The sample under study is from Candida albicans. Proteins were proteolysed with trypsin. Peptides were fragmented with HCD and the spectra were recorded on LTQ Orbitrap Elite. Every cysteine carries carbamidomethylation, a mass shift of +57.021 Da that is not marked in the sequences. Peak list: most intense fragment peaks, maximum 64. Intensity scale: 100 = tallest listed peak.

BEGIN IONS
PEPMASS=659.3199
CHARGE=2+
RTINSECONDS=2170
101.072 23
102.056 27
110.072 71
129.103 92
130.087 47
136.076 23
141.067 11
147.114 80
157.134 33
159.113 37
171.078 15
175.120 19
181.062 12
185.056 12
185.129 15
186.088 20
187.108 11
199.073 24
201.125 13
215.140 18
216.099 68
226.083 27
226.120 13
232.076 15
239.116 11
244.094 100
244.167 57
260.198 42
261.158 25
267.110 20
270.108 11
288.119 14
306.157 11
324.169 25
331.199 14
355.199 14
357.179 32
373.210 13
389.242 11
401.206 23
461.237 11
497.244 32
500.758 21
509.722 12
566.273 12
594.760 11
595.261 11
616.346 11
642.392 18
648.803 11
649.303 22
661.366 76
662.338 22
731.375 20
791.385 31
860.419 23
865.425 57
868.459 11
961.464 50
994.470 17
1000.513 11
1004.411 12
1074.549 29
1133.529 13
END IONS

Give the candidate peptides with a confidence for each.
1) NELTEDQNLNK - 0.99

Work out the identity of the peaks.
imm(Q) 101.072
imm(E) 102.056
y1-18 129.103
y1-17 130.087
y1 147.114
a2 216.099
b2-18 226.083
b2 244.094
y2 261.158
b3 357.179
y5 616.346
y6 731.375
y7 860.419
y8 961.464
y9 1074.549

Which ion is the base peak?
The annotation at m/z 244.094 is b2, which stands for the first 2 residues (NE), charge 1+.